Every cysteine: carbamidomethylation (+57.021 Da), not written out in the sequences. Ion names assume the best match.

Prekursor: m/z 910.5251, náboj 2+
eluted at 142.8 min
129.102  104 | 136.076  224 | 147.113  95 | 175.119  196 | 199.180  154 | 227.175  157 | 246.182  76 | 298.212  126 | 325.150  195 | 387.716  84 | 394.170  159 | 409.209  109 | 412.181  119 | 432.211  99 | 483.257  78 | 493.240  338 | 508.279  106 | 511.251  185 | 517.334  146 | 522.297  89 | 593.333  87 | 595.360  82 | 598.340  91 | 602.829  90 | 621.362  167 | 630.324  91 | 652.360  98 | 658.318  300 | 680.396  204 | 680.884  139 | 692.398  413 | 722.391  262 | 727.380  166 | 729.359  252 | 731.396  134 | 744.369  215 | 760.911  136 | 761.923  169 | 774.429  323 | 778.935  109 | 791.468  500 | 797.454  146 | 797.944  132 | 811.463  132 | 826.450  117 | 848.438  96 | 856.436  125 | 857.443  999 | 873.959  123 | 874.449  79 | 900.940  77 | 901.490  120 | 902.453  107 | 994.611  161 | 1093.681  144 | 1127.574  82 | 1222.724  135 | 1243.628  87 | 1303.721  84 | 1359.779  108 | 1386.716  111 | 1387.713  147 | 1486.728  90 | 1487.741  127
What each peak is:
y1 147.11
y2 246.18
y5 517.33
y10 994.61
y11 1093.68
y12 1222.72
y13 1359.78
y13^2 680.40
y14^2 761.92
y15^2 797.45
b2 227.18
b3 298.21
b5 598.34
b6 727.38
b7 826.45
b11^2 602.83
b12 1303.72
b12^2 652.36
b13^2 680.88
b14^2 731.40
y1-18 129.10
b14-18^2 722.39
b15-18^2 778.94
a2 199.18
imm. Y 136.08
Shortlist: {"LIAYHEVGHALVGTLVK": "medium, 65%", "LIAYHEVGHAIVGTLVK": "very low, 35%"}
Precursor neutral mass: 1819.036 Da

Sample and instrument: Experimental condition: organism: Synechococcus; treatment: cyanophage infection. The proteins had been digested by trypsin. Note that the data were acquired on Q Exactive with HCD fragmentation.